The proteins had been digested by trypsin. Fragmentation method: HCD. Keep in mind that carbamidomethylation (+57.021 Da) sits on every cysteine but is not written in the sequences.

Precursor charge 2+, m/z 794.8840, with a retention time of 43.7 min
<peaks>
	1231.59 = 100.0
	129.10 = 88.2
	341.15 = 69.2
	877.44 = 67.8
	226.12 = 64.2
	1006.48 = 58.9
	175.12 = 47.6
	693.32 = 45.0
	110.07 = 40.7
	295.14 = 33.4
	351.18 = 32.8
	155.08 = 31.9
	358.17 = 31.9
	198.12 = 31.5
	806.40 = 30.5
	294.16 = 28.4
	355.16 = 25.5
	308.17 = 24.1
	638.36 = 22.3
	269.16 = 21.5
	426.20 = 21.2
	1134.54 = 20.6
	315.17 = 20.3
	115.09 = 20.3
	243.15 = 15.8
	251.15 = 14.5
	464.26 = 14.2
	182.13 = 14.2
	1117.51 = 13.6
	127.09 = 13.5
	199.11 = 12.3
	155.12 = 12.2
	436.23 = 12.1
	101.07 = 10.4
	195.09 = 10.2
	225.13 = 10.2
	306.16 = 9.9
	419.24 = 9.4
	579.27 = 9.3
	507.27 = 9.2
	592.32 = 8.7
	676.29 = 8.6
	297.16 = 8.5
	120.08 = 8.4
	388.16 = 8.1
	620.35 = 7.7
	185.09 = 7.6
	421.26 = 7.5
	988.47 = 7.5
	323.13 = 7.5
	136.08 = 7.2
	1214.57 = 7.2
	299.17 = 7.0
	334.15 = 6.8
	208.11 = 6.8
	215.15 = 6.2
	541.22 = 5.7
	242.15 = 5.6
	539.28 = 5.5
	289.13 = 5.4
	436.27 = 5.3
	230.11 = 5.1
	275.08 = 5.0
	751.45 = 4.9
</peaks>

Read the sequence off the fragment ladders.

Precursor m/z 794.8840, charge 2+, neutral mass 1587.753 Da.

We read the y series from the C-terminus, starting from water plus a proton (19.018):
y1 175.12: +156.10 = R
y2 306.16: +131.04 = M
y3 419.24: +113.08 = L/I
y4 579.27: +160.03 = C(+57.02)
y5 693.32: +114.05 = N
y6 806.40: +113.08 = L/I
y7 877.44: +71.04 = A
y8 1006.48: +129.04 = E
y9 1134.54: +128.06 = Q
y10 1231.59: +97.05 = P
What is left from the last y ion to MH+: 357.17 = an unread stretch

b ladder from the N-terminus, baseline proton = 1.007:
b2 243.15: +242.14 = a gap, perhaps E + L/I, or K + N
b3 358.17: +115.02 = D

Putting the steps together: [242.14 Da]DPQEALNCLMR. This is not a full sequence. L is written for L/I.

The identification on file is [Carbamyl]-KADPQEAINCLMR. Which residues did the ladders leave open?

242.14 = [Carbamyl]-KA (calculated 242.138)
Its calculated mass is 1587.750 Da, and the precursor gives 1587.753.

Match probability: 99%
Marked peaks: 175.12: y(1), 306.16: y(2), 419.24: y(3), 579.27: y(4), 693.32: y(5), 806.40: y(6), 877.44: y(7), 1006.48: y(8), 1134.54: y(9), 1231.59: y(10), 243.15: b(2), 358.17: b(3), 289.13: y(2)-NH3, 676.29: y(5)-NH3, 988.47: y(8)-H2O, 1117.51: y(9)-NH3, 1214.57: y(10)-NH3, 225.13: b(2)-H2O, 226.12: b(2)-NH3, 341.15: b(3)-NH3, 215.15: a(2), 275.08: int NC, 299.17: int AIN, 355.16: int PQE, 388.16: int INC, 426.20: int PQEA, 539.28: int PQEAI, 101.07: imm. Q